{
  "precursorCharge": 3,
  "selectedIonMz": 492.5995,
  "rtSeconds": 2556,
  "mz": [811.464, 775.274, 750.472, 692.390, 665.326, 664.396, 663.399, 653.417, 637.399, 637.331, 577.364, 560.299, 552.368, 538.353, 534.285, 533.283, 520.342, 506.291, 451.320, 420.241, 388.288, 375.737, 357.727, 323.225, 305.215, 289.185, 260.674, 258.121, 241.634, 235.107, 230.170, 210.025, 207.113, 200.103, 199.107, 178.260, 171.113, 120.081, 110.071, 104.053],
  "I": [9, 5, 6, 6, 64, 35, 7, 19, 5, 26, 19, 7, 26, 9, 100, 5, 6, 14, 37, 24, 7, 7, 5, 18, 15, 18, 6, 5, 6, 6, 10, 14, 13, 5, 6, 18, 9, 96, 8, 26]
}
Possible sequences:
1. [TMTpro]-DNMFSGS[Dehydrated]K[TMTpro] | more likely than not, 80%
2. [TMTpro]-DNMFS[Dehydrated]GSK[TMTpro] | less likely, 5%
Too few site-determining ions to place the modification firmly.
Observed mass: 1474.777 Da
Peak identities under the best match:
104.053: M immonium
120.081: F immonium
207.113: int. FS-CO
235.107: int. FS
260.674: y2²⁺
289.185: y3²⁺
305.215: cleaved tag
420.241: b1
451.320: y1
506.291: a2
520.342: y2
534.285: b2
577.364: y3
637.331: a3
664.396: y4
665.326: b3
811.464: y5

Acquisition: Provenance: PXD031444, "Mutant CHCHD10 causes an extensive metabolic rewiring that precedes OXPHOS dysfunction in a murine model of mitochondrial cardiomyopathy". The sample was obtained from Mus musculus. Sample details: material: heart. The digest was prepared with trypsin. Tandem mass spectra were obtained on Orbitrap Fusion Lumos by means of HCD fragmentation.